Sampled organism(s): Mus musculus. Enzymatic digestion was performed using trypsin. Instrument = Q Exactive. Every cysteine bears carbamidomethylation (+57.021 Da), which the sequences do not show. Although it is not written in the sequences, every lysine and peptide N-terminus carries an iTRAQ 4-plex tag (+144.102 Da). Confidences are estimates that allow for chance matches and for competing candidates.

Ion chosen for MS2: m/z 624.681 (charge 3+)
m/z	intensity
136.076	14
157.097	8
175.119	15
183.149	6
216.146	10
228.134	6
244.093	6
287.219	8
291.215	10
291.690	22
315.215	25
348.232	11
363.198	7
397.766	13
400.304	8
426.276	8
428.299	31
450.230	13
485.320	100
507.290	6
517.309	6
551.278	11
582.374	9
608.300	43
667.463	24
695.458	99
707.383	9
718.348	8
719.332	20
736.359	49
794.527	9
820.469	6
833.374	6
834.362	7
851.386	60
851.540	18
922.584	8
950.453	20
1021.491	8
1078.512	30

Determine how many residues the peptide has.
The peptide is 18 residues long.

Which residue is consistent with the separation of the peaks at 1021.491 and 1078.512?
The match is glycine (G): gap 57.021, residue mass 57.021.

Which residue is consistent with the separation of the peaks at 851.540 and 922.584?
The separation is 71.044, consistent with alanine (A) at residue mass 71.037.

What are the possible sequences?
AVLGPLVGAVDQGTSSTR
Match confidence: almost certain, 99%

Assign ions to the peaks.
internal VG: 157.097
y1: 175.119
b1: 216.146
internal VGA: 228.134
internal DQ: 244.093
a2: 287.219
b2: 315.215
y3: 363.198
a3: 400.304
b3: 428.299
y4: 450.230
b4: 485.320
y5: 551.278
b5: 582.374
y6: 608.300
a6: 667.463
b6: 695.458
y7-H2O: 718.348
y7-NH3: 719.332
y7: 736.359
b7: 794.527
y8-H2O: 833.374
y8-NH3: 834.362
y8: 851.386
b8: 851.540
b9: 922.584
y9: 950.453
y10: 1021.491
y11: 1078.512

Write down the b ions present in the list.
b1, b2, b3, b4, b5, b6, b7, b8 and b9.